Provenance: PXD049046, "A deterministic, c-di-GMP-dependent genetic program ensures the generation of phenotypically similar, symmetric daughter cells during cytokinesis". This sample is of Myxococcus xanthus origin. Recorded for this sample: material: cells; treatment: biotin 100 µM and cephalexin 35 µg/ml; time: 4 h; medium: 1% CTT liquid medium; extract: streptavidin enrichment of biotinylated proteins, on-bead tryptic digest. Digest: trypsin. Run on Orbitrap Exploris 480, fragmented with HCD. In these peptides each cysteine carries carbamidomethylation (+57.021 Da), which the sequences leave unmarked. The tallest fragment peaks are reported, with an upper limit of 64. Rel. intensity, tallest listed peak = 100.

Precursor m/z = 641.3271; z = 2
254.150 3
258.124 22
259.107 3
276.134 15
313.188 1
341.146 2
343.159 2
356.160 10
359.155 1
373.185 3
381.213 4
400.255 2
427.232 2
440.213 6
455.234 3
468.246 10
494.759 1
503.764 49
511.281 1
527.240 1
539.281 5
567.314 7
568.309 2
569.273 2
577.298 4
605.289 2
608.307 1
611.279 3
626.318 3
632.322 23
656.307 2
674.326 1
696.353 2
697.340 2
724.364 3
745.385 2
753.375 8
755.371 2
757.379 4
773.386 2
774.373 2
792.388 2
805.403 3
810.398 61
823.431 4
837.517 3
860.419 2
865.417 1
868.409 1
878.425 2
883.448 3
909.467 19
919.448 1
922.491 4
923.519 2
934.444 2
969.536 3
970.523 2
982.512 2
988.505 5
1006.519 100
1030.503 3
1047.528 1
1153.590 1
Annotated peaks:
mz,ion
381.213,y(3) +FSK
468.246,y(4) +S
567.314,y(5) +V
696.353,y(6) +E
753.375,y(7) +G
810.398,y(8) +G
909.467,y(9) +V
455.234,y(9)++
1006.519,y(10) +P
503.764,y(10)++
1153.590,y(11) +F
577.298,y(11)++
276.134,b(2) +QF
373.185,b(3) +P
792.388,y(8)-H2O
988.505,y(10)-H2O
494.759,y(10)-H2O++
258.124,b(2)-H2O
259.107,b(2)-NH3
356.160,b(3)-NH3
569.273,b(6)-NH3
1030.503,b(10)-H2O
632.322,precursor-H2O++
254.150,int. PVG
343.159,int. VGGE
440.213,int. PVGGE
539.281,int. PVGGEV
Plausible peptides:
1) QFPVGGEVSFSK: 99%
Theoretical neutral mass: 1280.6401 Da | Precursor error: -0.4 ppm | Cleavages seen: 9 of 11 | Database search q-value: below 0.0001 | Organism: Myxococcus xanthus